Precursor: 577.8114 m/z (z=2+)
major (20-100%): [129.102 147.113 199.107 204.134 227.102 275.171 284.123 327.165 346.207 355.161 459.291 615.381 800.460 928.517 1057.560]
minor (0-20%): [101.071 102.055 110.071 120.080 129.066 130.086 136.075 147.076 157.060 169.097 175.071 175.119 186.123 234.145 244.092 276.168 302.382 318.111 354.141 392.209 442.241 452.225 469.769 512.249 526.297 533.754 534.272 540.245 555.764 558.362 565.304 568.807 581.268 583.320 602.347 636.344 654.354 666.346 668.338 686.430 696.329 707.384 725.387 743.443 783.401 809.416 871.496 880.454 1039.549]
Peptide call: EPAGGNLQLQK, 0.60; PEAGGNLQLQK, 0.30; EPGAGNLQLQK, 0.10
Peak annotations, taking the likeliest candidate: 101.071 [Q immonium], 102.055 [a1], 129.066 [internal AG], 129.102 [y1-H2O], 130.086 [y1-NH3], 147.113 [y1], 169.097 [internal PA], 199.107 [a2], 227.102 [b2], 275.171 [y2], 327.165 [a4], 355.161 [b4], 568.807 [parent-H2O(2+)], 743.443 [y6], 800.460 [y7], 880.454 [b9], 928.517 [y9]

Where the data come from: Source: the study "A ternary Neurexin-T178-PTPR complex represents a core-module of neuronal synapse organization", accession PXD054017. Species listed for the study: Mus musculus and Rattus norvegicus. Recorded for this sample: material: brain membrane fraction; treatment: none (input membranes); method: Q Exactive HF-X, HCD top25. The protease used was trypsin. MS/MS fragmentation: HCD.